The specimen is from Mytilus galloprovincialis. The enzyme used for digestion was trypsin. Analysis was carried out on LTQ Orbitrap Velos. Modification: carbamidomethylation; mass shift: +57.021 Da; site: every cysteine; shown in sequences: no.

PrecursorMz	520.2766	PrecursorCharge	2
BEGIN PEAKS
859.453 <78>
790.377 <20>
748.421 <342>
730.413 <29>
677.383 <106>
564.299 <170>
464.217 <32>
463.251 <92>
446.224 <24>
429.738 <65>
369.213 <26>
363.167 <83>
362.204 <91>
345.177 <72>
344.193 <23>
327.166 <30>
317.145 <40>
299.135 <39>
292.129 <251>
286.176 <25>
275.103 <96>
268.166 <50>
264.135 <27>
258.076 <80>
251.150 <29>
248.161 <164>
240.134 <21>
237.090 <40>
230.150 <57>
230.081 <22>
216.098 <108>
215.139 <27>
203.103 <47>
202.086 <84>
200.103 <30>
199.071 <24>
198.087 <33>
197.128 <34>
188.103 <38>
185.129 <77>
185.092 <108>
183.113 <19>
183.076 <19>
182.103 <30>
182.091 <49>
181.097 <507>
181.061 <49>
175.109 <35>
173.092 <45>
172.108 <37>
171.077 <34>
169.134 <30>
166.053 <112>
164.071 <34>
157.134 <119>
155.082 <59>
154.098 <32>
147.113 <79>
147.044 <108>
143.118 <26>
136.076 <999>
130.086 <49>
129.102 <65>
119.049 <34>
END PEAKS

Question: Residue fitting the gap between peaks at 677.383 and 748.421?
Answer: The gap amounts to 71.038; the matching residue is alanine (A) at residue mass 71.037.

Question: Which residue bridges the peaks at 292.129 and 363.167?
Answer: A residue mass of 71.037, that of alanine (A), matches the observed gap of 71.038.

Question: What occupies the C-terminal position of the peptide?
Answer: Lysine (K).

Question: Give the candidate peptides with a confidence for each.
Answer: YQAITTNTK
Reliability: 0.99
Not ruled out: none found

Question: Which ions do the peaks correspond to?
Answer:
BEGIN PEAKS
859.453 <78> [y8-NH3]
790.377 <20> [?]
748.421 <342> [y7]
730.413 <29> [y7-H2O]
677.383 <106> [y6]
564.299 <170> [y5]
464.217 <32> [?]
463.251 <92> [y4]
446.224 <24> [y4-NH3]
429.738 <65> [y8-H2O^2]
369.213 <26> [?]
363.167 <83> [b3]
362.204 <91> [y3]
345.177 <72> [y3-NH3]
344.193 <23> [y3-H2O]
327.166 <30> [?]
317.145 <40> [internal TTN]
299.135 <39> [internal TTN-H2O]
292.129 <251> [b2]
286.176 <25> [internal AIT]
275.103 <96> [b2-NH3]
268.166 <50> [internal AIT-H2O]
264.135 <27> [a2]
258.076 <80> [?]
251.150 <29> [?]
248.161 <164> [y2]
240.134 <21> [?]
237.090 <40> [?]
230.150 <57> [y2-H2O]
230.081 <22> [?]
216.098 <108> [internal TN]
215.139 <27> [internal IT]
203.103 <47> [internal TT]
202.086 <84> [?]
200.103 <30> [internal QA]
199.071 <24> [?]
198.087 <33> [internal TN-H2O]
197.128 <34> [internal IT-H2O]
188.103 <38> [internal TN-CO]
185.129 <77> [internal AI]
185.092 <108> [internal TT-H2O]
183.113 <19> [?]
183.076 <19> [?]
182.103 <30> [?]
182.091 <49> [?]
181.097 <507> [?]
181.061 <49> [?]
175.109 <35> [internal TT-CO]
173.092 <45> [?]
172.108 <37> [internal QA-CO]
171.077 <34> [?]
169.134 <30> [?]
166.053 <112> [?]
164.071 <34> [?]
157.134 <119> [internal AI-CO]
155.082 <59> [?]
154.098 <32> [?]
147.113 <79> [y1]
147.044 <108> [?]
143.118 <26> [?]
136.076 <999> [imm Y]
130.086 <49> [y1-NH3]
129.102 <65> [y1-H2O]
119.049 <34> [?]
END PEAKS

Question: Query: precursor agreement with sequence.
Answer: +3.9 ppm, based on a calculated m/z of 520.2746.

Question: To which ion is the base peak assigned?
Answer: The peak at m/z 136.076 is the ion imm Y, which here means the immonium ion of tyrosine.

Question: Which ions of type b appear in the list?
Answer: b2 and b3.

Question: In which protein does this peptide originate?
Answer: Band 7 domain-containing protein (MGAL_10B043190, A0A8B6GGD0), residues 286 to 294.